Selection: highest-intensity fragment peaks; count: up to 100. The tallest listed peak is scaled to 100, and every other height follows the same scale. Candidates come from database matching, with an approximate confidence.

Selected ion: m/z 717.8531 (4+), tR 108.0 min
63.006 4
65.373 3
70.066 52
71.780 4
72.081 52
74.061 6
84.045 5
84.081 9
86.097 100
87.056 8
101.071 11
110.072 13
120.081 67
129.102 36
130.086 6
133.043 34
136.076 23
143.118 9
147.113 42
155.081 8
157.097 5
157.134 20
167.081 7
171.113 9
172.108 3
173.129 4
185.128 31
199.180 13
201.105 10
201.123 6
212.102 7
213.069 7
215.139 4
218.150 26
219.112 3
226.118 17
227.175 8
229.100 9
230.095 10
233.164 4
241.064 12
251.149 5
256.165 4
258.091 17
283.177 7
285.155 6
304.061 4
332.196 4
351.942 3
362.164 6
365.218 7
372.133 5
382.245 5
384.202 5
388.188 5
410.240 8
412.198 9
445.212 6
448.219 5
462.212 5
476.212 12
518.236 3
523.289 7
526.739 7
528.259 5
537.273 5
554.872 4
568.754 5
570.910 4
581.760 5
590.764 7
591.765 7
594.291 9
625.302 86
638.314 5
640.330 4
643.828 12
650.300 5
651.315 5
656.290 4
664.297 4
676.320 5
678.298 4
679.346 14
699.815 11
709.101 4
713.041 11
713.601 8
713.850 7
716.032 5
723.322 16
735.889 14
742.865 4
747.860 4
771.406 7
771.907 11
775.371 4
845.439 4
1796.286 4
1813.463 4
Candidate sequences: {"C(cam)PNTLHPMTQFAIAVNALNHDSAFAK": "99%"}
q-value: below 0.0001; Taxon: Cryptococcus neoformans; Precursor neutral mass: 2867.383 Da
Marked peaks: {"147.11": "y1", "74.06": "y1(2+)", "218.15": "y2", "365.22": "y3", "523.29": "y5", "638.31": "y6", "775.37": "y7", "388.19": "y7(2+)", "445.21": "y8(2+)", "537.27": "y10(2+)", "594.29": "y11(2+)", "643.83": "y12(2+)", "679.35": "y13(2+)", "735.89": "y14(2+)", "771.41": "y15(2+)", "716.03": "y20(3+)", "258.09": "b2", "372.13": "b3", "723.32": "b6", "362.16": "b6(2+)", "476.21": "b8(2+)", "526.74": "b9(2+)", "590.76": "b10(2+)", "664.30": "b11(2+)", "699.82": "b12(2+)", "129.10": "y1-18", "130.09": "y1-17", "201.12": "y2-17", "581.76": "b10-18(2+)", "133.04": "a1", "230.10": "a2", "713.60": "precursor-17(4+)", "143.12": "internal AV-28", "157.13": "internal AI-28", "171.11": "internal AV", "185.13": "internal AI", "201.11": "internal PM-28", "212.10": "internal PN", "215.14": "internal TL", "219.11": "internal FA", "229.10": "internal PM", "251.15": "internal LH", "256.17": "internal AIA", "285.16": "internal AVN", "332.20": "internal FAI", "448.22": "internal TQFA", "70.07": "imm. P", "72.08": "imm. V", "84.05": "imm. Q-17", "84.08": "imm. K-17", "86.10": "imm. L/I", "87.06": "imm. N", "101.07": "imm. Q", "110.07": "imm. H", "120.08": "imm. F", "713.85": "precursor-17(4+) isotope", "771.91": "y15(2+) isotope"}

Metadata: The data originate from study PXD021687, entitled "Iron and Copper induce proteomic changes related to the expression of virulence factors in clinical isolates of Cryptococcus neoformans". The biological material was derived from Cryptococcus neoformans VNI. Sample details: strain: clinical isolate 2807 (VNI); material: cytoplasmic protein extract of yeast cells; medium: minimal medium. Proteins were subjected to digestion with trypsin. Spectra from Q Exactive HF.